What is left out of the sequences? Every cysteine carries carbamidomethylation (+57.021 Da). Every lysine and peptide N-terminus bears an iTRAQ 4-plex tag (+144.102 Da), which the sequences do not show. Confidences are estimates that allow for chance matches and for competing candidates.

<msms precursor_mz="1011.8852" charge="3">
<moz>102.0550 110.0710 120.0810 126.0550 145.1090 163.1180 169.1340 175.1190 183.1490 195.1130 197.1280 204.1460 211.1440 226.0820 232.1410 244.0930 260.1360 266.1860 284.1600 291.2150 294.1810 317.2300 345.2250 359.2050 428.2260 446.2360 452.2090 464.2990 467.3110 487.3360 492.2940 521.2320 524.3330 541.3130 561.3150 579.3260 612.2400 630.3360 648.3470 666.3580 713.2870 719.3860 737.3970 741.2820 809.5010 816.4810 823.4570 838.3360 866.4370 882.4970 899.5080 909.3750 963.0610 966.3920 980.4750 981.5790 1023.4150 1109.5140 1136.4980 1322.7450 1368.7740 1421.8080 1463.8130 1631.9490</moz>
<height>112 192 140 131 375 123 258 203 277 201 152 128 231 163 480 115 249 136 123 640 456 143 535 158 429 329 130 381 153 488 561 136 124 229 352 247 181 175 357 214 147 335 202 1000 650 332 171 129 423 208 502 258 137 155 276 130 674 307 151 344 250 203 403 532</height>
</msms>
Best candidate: SLFSSAENEPPVPLVGNWRPPQPVK, 0.99
Modifications: only the fixed ones
Calculated mass: 3032.6327 Da
Mass error: +0.3 ppm
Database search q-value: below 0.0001
Protein: Carbonic anhydrase 3 (Ca3, P16015)
Position in protein: 227-251
Neutral mass: 3032.634 Da
Stretches of unproven order: P10-V12, P13-L14, G16-R19, P20-Q22, P23-V24
Assignments:
102.06 immonium E
120.08 immonium F
145.11 whole tag
169.13 PV-CO internal
183.15 PL-CO internal
195.11 PP internal
197.13 PV internal
204.15 a1
211.14 PL internal
226.08 EN-H2O internal
232.14 b1
244.09 EN internal
291.22 y1
294.18 PPV internal
317.23 a2
345.23 b2
464.30 a3
487.34 y3
492.29 b3
561.32 b4-H2O
579.33 b4
648.35 b5-H2O
666.36 b5
719.39 b6-H2O
737.40 b6
809.50 y6
816.48 y13++
866.44 b7
963.06 y16++
980.48 b8
1109.51 b9
1322.75 y10
1421.81 y11
1631.95 y13

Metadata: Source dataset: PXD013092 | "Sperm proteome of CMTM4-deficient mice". The biological material was derived from Mus musculus. The peptides result from digestion with trypsin. MS instrument: Q Exactive.